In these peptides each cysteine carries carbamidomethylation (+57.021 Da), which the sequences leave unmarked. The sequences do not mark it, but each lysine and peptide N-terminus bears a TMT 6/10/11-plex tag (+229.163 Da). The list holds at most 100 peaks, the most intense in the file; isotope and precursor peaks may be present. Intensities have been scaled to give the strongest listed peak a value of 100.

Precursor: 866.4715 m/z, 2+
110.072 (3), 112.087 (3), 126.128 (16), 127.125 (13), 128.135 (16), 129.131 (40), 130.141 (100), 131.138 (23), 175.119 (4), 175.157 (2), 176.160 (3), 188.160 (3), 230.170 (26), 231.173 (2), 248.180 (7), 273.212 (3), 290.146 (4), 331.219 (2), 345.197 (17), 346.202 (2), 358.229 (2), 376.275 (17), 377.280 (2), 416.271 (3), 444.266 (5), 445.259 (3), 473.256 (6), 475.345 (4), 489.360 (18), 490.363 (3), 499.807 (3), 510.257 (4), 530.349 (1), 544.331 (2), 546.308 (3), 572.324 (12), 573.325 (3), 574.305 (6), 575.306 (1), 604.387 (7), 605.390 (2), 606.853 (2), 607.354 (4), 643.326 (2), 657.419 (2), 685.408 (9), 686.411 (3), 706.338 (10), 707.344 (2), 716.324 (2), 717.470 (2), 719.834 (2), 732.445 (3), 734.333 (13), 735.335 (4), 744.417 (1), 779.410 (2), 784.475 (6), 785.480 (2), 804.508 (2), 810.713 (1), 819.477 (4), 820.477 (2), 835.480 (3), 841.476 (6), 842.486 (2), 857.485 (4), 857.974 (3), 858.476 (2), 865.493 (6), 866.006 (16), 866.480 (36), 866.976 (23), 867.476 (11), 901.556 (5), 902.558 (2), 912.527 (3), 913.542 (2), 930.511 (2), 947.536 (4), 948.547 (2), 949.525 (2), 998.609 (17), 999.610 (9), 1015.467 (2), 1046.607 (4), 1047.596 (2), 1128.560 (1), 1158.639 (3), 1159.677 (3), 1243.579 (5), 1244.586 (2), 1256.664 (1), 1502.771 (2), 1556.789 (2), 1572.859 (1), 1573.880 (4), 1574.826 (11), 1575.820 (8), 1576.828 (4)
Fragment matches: 376.28 y1, 489.36 y2, 604.39 y3, 717.47 y4, 804.51 y5, 901.56 y6, 998.61 y7, 499.81 y7^2+, 1158.64 y8, 345.20 b1, 473.26 b2, 574.31 b3, 734.33 b4, 1015.47 b7, 1128.56 b8, 1243.58 b9, 716.32 b4-H2O, 445.26 a2, 546.31 a3, 706.34 a4, 510.26 int(PPSID), 230.17 intact tag, 126.13 tag reporter, 127.13 tag reporter, 128.14 tag reporter, 129.13 tag reporter, 130.14 tag reporter, 131.14 tag reporter, 231.17 intact tag 13C, 346.20 b1 13C, 377.28 y1 13C, 490.36 y2 13C, 575.31 b3 13C, 605.39 y3 13C, 707.34 a4 13C, 735.34 b4 13C, 902.56 y6 13C, 999.61 y7 13C, 1244.59 b9 13C
Best candidate: DQTCPPSIDLK (secure, 99%)
Modifications: only the fixed ones
Chemical formula: C69[13C]8H128N16[15N]2O24S
Calculated mass: 1730.9279 Da
Backbone bonds with an ion: 10 of 10
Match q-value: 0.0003
Residues whose order the peaks leave open: none

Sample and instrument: Biological source: Homo sapiens. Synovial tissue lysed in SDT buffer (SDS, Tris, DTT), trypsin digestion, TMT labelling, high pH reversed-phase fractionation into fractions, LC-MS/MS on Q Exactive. Sample details: run type: fraction series; material: synovial tissue; mixed groups: rheumatoid arthritis pools and osteoarthritis pools; extract: high pH reversed-phase peptide fraction. Proteins were digested with trypsin. The instrument was Q Exactive, and the fragmentation method was HCD.